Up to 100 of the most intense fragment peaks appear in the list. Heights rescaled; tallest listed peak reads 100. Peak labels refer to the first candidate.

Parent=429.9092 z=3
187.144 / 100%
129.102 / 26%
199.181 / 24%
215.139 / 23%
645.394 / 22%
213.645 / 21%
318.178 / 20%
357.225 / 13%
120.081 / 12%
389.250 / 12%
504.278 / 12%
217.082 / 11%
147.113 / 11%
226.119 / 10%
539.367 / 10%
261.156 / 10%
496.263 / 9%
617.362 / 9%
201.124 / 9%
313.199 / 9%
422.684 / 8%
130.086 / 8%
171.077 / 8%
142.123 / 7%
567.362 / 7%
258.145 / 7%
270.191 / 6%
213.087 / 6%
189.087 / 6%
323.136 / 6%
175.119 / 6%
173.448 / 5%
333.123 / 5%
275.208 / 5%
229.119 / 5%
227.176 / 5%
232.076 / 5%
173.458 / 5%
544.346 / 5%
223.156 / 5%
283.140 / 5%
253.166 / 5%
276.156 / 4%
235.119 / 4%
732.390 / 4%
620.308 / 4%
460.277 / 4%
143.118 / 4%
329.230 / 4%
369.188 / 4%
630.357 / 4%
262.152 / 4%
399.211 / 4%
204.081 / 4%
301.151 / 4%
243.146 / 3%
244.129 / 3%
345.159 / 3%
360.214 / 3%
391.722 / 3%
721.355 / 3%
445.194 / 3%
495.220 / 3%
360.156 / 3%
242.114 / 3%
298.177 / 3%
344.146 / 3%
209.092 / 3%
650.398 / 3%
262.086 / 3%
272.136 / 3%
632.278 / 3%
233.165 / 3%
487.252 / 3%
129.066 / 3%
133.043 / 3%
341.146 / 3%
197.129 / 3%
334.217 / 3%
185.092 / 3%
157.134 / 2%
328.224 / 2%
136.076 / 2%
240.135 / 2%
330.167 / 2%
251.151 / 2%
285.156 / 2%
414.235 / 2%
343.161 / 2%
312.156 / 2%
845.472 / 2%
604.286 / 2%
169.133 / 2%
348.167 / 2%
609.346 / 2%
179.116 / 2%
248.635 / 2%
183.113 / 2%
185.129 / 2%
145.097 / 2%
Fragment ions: 147.113 y1 | 276.156 y2 | 460.277 y4 | 620.308 y5 | 721.355 y6 | 270.191 b2 | 357.225 b3 | 179.116 b3++ | 567.362 b5 | 129.102 y1-H2O | 130.086 y1-NH3 | 258.145 y2-H2O | 253.166 b2-NH3 | 650.398 b6-H2O | 329.230 a3 | 539.367 a5 | 133.043 Imm-C(cam)
Hits:
#1 IRSPLTC[Carbamidomethyl]ALEK | 90%
Elemental formula: C55H98N16O17S
Cleavages seen: 7 of 10
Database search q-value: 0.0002
Source protein: DNA-directed RNA polymerase subunit beta' (rpoC, Q8RHI7)
Residues: 840-850
Organism: Fusobacterium nucleatum
Precursor neutral mass: 1286.706 Da

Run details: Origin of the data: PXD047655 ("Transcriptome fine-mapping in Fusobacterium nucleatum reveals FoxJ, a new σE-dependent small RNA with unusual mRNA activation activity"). Species of origin: Fusobacterium nucleatum subsp. nucleatum ATCC 23726. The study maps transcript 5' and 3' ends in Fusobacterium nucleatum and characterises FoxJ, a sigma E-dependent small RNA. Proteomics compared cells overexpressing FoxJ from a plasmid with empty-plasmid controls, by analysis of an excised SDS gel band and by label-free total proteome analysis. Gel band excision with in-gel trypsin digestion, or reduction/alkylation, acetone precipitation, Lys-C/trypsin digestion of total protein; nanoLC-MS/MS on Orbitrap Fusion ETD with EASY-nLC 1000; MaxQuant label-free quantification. Digest: trypsin. Fragment spectra were generated by HCD and measured on Orbitrap Fusion.